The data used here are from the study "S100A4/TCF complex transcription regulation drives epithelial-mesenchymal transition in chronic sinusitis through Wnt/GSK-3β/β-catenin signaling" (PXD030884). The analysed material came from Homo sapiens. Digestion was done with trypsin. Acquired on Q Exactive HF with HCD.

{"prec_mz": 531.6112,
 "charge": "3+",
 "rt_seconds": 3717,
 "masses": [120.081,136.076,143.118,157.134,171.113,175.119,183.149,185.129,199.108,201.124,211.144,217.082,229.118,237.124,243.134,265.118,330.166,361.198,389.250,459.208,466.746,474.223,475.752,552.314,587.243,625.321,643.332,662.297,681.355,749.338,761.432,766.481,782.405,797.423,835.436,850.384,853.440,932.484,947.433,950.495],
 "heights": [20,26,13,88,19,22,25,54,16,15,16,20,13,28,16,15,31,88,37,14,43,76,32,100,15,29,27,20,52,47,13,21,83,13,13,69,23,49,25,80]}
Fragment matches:
m/z 552.314: y4
m/z 157.134: a2
m/z 782.405: y6
m/z 950.495: y8
m/z 185.129: b2
m/z 681.355: y5
m/z 932.484: y8-H2O
m/z 466.746: y8-H2O²⁺
m/z 389.250: y3
m/z 475.752: y8²⁺
m/z 330.166: int(LTD)
m/z 625.321: b6-H2O
m/z 237.124: int(YT-CO)
m/z 643.332: b6
m/z 136.076: imm. Y
m/z 853.440: y7
m/z 175.119: y1
m/z 217.082: int(TD)
m/z 243.134: int(LE)
m/z 201.124: int(DL-CO)
m/z 265.118: int(YT)
m/z 459.208: int(TDLE)
m/z 835.436: y7-H2O
m/z 229.118: int(DL)
Peptide: ALTDLEPATEYTLR, 0.99
Mods: none
Molecular formula: C70H113N17O25
Calculated mass: 1591.8094 Da
Backbone bonds with an ion: 8 of 13
Taxon: Homo sapiens
Neutral mass: 1591.812 Da
Peptide ends: one end was not made by the enzyme